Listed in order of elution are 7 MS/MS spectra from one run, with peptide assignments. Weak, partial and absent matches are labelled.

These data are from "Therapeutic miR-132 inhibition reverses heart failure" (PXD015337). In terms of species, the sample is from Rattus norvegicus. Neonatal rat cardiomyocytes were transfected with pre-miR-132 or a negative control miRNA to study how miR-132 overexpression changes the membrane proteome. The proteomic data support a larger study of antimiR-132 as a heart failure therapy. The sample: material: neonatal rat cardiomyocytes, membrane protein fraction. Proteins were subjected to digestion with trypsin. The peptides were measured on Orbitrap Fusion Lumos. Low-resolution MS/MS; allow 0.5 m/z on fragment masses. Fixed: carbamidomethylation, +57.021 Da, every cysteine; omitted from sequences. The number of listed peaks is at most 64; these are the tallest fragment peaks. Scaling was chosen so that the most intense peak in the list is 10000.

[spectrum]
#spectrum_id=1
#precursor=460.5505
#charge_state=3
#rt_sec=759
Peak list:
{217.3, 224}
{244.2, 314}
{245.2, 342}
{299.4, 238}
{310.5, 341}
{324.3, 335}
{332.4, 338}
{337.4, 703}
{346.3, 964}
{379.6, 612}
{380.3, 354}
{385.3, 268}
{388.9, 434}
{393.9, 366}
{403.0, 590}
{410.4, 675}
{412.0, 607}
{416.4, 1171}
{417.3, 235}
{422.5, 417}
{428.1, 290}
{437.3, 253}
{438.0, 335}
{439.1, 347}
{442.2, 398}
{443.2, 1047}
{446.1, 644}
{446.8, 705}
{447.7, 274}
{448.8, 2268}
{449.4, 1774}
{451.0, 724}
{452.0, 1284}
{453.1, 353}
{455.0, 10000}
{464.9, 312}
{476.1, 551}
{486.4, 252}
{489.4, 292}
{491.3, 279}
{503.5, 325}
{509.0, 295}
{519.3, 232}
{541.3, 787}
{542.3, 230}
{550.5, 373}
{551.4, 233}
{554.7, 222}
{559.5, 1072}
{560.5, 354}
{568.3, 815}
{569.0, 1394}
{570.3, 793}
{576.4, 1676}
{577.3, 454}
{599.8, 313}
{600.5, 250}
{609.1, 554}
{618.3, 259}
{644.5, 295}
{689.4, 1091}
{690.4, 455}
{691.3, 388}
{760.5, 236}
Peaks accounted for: y2+ = 244.2; y4+ = 489.4; y5+ = 576.4; y6+ = 689.4; y7+ = 760.5; y10++ = 568.3; b4+ = 519.3; b6++ = 346.3; b10++ = 569.0; y11-H2O+++ = 416.4; parent-H2O+++ = 455.0; y5+ M+1 = 577.3; y6+ M+1 = 690.4
Peptide: DEHHTALSNMPK - firm
PTMs: none
Error: -0.2 ppm
Backbone bonds with an ion: 7 of 11
Observed mass: 1378.630 Da
Residues the ladder does not order: D1-E2, N9-M10, P11-K12

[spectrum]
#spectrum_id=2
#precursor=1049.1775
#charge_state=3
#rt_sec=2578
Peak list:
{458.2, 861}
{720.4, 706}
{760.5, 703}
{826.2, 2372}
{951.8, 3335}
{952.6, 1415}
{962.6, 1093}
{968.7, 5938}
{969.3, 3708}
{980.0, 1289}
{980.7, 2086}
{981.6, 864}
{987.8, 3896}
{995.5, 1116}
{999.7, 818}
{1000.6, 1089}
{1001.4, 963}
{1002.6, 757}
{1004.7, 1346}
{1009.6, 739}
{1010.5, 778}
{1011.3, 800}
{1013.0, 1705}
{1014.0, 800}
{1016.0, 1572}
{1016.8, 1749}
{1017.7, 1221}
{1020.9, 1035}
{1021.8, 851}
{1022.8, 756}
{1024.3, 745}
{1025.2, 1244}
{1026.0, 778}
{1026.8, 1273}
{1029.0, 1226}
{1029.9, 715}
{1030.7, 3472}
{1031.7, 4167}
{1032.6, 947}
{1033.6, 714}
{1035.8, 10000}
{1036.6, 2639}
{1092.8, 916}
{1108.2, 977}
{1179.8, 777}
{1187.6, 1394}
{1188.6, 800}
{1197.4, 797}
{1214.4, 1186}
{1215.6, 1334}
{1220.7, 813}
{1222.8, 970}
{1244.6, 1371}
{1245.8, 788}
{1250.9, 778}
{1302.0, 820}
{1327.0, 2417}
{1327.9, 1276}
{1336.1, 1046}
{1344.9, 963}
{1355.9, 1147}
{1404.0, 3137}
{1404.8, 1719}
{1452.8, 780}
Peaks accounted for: y4+ = 458.2; y20++ = 951.8; y21++ = 980.0; y22++ = 1016.0; y24++ = 1092.8; y29++ = 1327.0; y31++ = 1404.0; y34+++ = 1011.3; b9+ = 720.4; b12+ = 962.6; b15+ = 1187.6; b16+ = 1244.6; b32++ = 1344.9; y33+++ or b25-H2O++ = 987.8; b15+ M+1 = 1188.6; b16+ M+1 = 1245.8
Peptide: GGAGPPGPEGGKGPAGPPGPPGTSGPPGLQGM(ox)PGER - fair; else GGAGPPGPEGGKGPAGPPGPP(ox)GTSGPPGLQGMPGER - speculative
The peaks do not settle the modification site.
Observed mass: 3144.511 Da

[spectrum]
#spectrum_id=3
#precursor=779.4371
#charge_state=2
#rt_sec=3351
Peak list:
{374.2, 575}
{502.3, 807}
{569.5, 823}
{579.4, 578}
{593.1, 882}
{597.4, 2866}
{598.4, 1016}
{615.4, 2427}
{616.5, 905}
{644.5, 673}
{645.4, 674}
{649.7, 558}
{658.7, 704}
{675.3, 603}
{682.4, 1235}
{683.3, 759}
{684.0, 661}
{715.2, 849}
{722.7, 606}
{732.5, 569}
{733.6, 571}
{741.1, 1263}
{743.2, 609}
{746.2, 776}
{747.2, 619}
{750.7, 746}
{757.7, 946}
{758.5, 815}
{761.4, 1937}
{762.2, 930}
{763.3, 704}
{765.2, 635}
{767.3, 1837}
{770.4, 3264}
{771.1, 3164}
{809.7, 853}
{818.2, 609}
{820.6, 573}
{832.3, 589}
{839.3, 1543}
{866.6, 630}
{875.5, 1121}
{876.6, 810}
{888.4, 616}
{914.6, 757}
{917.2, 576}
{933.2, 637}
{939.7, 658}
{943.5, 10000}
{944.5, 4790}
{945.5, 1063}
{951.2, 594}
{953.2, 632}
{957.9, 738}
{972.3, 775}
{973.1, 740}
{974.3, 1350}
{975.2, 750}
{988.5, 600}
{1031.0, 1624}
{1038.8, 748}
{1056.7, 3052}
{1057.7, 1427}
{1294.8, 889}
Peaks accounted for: y6+ = 644.5; y9+ = 943.5; y10+ = 1056.7; y11++ = 593.1; y13++ = 715.2; b3+ = 374.2; b4+ = 502.3; b5+ = 615.4; b8+ = 914.6; y10-H2O+ = 1038.8; b5-H2O+ = 597.4; parent-H2O++ = 770.4; b5+ M+1 = 616.5; y9+ M+1 = 944.5; y10+ M+1 = 1057.7
Peptide: ELMKLPSDVVTAVR - good
PTMs: none
Error: +0.0 ppm
Backbone bonds with an ion: 5 of 13
Observed mass: 1556.860 Da
Residues the ladder does not order: L2-M3, P6-D8, V9-R14

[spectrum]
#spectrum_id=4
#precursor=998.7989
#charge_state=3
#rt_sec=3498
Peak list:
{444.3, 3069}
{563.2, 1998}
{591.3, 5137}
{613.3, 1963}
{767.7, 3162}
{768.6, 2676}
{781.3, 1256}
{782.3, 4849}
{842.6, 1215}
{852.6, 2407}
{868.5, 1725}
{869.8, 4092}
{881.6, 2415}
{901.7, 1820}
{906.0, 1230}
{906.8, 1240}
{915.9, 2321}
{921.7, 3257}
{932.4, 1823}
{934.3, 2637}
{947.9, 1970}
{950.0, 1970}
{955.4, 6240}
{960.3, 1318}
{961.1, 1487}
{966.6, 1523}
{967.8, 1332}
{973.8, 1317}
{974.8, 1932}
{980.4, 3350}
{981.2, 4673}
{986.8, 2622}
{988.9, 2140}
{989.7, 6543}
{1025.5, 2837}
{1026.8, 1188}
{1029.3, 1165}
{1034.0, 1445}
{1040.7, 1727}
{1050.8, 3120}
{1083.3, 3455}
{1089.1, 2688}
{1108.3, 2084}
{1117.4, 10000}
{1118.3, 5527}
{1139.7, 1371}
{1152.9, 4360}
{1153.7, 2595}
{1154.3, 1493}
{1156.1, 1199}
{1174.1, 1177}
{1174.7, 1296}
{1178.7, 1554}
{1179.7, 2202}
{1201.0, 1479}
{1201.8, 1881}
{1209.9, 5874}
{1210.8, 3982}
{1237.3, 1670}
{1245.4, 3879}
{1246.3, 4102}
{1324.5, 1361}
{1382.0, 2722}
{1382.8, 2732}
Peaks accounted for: y8+ = 934.3; y15++ = 842.6; y17++ = 988.9; y26++ = 1382.8; b15++ = 781.3; b19++ = 981.2; b24++ = 1245.4; b18-H2O++ = 915.9
Peptide: TEDGSAKAGSDYEYSEGTLVFKPGETQK - good
PTMs: none
Error: -1.0 ppm
Backbone bonds with an ion: 7 of 27
Observed mass: 2993.375 Da
Residues the ladder does not order: T1-E2, D3-D11, Y12-E13, Y14-S15, E16-L19, F21-G24, E25-K28

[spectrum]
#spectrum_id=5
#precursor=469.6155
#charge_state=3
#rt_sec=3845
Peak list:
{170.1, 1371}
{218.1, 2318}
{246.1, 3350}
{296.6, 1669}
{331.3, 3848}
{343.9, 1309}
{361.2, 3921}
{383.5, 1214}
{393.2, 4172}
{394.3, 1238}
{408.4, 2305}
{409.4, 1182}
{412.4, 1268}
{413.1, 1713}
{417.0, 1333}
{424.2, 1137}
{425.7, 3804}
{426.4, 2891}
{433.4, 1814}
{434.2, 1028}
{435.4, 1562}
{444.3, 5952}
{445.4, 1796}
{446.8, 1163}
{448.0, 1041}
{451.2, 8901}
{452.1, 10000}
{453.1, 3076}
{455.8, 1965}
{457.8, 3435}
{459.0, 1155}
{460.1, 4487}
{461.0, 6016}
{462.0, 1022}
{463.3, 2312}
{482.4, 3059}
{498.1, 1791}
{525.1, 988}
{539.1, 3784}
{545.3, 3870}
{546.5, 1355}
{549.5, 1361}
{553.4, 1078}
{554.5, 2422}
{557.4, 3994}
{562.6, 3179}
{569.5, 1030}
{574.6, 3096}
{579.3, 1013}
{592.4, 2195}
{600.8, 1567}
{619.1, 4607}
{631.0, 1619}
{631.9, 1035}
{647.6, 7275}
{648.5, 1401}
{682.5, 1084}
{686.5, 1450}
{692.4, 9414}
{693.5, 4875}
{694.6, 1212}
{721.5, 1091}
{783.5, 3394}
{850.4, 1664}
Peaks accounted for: y3+ = 331.3; y4+ = 444.3; y5+ = 557.4; y6+ = 686.5; y6++ = 343.9; y7++ = 408.4; y10++ = 579.3; y11++ = 647.6; b4+ = 463.3; b5+ = 592.4; b5++ = 296.6; b6+ = 721.5; b6++ = 361.2; b7+ = 850.4; b7++ = 425.7; b8++ = 482.4; b9++ = 539.1; b10++ = 574.6; b11++ = 631.0; b7-H2O++ = 417.0; y4+ M+1 = 445.4
Peptide: LHVLEEELLALK - firm
PTMs: none
Error: +4.7 ppm
Backbone bonds with an ion: 10 of 11
Observed mass: 1405.825 Da
Residues the ladder does not order: V3-L4

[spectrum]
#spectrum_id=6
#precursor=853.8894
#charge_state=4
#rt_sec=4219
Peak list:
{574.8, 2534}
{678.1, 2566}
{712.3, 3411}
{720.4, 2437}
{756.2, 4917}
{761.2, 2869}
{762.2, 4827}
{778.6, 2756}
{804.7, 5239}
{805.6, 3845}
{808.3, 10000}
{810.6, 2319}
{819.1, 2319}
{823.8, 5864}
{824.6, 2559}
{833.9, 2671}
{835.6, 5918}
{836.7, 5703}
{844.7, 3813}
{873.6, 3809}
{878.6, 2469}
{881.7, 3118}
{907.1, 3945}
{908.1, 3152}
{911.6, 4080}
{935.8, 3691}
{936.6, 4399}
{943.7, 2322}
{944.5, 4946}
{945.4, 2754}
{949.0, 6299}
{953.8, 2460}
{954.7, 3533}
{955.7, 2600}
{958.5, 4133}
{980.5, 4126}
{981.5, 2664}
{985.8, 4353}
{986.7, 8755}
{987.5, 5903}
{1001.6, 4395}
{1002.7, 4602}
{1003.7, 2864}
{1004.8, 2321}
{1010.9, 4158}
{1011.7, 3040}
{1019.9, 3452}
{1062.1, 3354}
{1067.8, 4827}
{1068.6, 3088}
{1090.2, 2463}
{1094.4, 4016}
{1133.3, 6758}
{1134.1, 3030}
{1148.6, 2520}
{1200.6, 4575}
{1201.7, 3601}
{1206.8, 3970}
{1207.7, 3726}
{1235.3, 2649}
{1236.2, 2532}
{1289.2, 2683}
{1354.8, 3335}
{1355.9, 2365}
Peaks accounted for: y9+ = 944.5; y10+ = 1001.6; y11+ = 1148.6; y11++ = 574.8; y15++ = 835.6; b15++ = 808.3; b17++ = 953.8; b18++ = 1010.9; b19++ = 1067.8; b20++ = 1133.3; b21++ = 1206.8; b22++ = 1235.3; y17++ or y25+++ = 943.7; y9+ M+1 = 945.4
Peptide: LFPGGLDQKDM(ox)HGDSEYNIMFGPDICGPGTK - fair
Observed mass: 3411.528 Da

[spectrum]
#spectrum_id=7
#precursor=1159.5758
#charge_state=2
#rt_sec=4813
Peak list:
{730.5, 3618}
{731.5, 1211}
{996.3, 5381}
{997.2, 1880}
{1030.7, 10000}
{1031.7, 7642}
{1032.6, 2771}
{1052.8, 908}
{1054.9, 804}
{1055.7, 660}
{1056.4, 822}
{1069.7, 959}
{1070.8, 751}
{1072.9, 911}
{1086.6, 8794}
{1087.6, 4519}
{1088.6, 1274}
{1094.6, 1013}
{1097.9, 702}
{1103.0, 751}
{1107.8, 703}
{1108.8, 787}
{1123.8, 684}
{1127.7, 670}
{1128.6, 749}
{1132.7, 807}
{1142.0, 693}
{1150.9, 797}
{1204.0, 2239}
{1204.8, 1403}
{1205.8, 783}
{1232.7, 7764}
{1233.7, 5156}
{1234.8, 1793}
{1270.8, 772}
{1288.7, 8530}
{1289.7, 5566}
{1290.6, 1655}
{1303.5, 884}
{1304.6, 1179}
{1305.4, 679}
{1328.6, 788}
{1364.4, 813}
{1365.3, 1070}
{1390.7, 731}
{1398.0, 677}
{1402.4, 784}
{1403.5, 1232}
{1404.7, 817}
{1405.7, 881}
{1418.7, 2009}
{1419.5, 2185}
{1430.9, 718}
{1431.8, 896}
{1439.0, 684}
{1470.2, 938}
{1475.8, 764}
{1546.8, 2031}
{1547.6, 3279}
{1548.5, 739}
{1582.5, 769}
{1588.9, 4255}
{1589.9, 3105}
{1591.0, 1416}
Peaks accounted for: y9+ = 1030.7; y11+ = 1232.7; y13+ = 1404.7; y14+ = 1475.8; y15+ = 1588.9; y18++ = 996.3; b6+ = 730.5; b10+ = 1086.6; b12+ = 1288.7; y10-H2O+ = 1127.7; y10-NH3+ = 1128.6; b10-NH3+ = 1069.7; b12-H2O+ = 1270.8; b13-NH3+ = 1328.6; parent-H2O++ = 1150.9; b6+ M+1 = 731.5; y9+ M+1 = 1031.7; b10-NH3+ M+1 = 1070.8; b10+ M+1 = 1087.6; y11+ M+1 = 1233.7; b12+ M+1 = 1289.7; y13+ M+1 = 1405.7; y15+ M+1 = 1589.9
Peptide: IVDRMDLAGDSDGWVSLAELR - good
PTMs: none
Error: -0.1 ppm
Backbone bonds with an ion: 6 of 20
Observed mass: 2317.137 Da
Residues the ladder does not order: I1-D3, R4-D6, G9-D10, S11-D12, G13-R21